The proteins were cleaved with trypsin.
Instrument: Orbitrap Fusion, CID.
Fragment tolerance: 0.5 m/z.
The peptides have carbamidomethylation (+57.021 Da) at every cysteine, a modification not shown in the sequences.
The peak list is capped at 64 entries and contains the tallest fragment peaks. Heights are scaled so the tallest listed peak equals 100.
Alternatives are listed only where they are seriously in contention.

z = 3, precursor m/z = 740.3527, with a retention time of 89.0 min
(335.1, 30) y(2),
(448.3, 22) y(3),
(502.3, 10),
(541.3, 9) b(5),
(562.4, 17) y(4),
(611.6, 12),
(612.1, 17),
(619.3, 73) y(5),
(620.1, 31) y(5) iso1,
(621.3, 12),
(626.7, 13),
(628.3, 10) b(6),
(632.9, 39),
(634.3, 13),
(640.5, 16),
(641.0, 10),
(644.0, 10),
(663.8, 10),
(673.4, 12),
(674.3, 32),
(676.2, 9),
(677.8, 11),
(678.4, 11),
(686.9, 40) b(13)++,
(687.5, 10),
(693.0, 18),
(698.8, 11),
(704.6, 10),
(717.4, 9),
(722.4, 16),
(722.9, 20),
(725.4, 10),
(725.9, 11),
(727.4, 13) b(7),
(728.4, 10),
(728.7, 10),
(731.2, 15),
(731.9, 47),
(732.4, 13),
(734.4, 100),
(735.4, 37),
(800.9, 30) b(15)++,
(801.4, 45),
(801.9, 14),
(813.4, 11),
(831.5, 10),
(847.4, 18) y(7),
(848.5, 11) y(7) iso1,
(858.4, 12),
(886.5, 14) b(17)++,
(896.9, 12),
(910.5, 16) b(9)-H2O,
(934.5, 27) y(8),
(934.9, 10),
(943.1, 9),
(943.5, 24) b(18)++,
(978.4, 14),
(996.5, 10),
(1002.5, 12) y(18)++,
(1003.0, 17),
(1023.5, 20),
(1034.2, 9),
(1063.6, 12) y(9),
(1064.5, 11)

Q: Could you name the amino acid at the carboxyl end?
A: Arginine [R].

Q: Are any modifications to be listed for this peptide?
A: Nope.

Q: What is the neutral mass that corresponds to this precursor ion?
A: 2218.036 Da, where the mass equals 3 times (m/z − 1.00728).

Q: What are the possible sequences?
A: SKPDLSVSNVEESLDGNLCR, 99%

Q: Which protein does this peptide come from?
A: xanthine dehydrogenase (AB1Y20_010508, A0AB34ISG0), residues 146 to 165.

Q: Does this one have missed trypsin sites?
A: There are none.

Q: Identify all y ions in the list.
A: y2, y3, y4, y5, y7, y8, y9 and y18.

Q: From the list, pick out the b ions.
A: b5, b6, b7, b13, b15, b17 and b18.